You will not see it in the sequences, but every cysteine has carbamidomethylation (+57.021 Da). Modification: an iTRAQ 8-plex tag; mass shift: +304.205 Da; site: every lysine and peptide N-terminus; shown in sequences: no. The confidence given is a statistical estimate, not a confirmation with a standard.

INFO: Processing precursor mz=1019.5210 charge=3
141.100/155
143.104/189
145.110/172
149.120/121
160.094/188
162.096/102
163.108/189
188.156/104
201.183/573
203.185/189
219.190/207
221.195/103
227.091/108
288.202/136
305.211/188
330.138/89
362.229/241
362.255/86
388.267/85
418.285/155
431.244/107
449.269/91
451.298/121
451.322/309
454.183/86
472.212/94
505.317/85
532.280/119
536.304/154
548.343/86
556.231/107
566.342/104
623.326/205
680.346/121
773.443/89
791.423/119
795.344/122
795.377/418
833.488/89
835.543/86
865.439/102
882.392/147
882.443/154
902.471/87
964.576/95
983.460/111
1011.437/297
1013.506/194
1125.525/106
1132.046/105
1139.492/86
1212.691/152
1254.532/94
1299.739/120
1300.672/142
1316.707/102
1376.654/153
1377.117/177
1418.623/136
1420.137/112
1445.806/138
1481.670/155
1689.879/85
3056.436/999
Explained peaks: 451.32 (y_1), 566.34 (y_2), 835.54 (y_4), 964.58 (y_5), 1212.69 (y_7), 1299.74 (y_8), 902.47 (y_12++), 362.23 (b_1), 449.27 (b_2), 536.30 (b_3), 623.33 (b_4), 680.35 (b_5), 795.38 (b_6), 1011.44 (b_8), 1139.49 (b_9), 1481.67 (b_12), 548.34 (y_2-H2O), 983.46 (a_8), 1013.51 (precursor-H2O+++), 305.21 (whole tag)
Ranked matches:
1. GSSSGDSEQNIDEFSFTELRDK, 99%
Modifications: only the fixed ones
Error: +19.0 ppm
Measured neutral mass: 3055.541 Da

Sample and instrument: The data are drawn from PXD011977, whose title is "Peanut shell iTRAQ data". Organism of origin: Arachis hypogaea. Sample conditions: run type: fraction series; material: shell; extract: high-pH reversed-phase peptide fraction; itraq channels: mixed treatment conditions. Protease used: trypsin. Tandem mass spectra were obtained on TripleTOF 5600.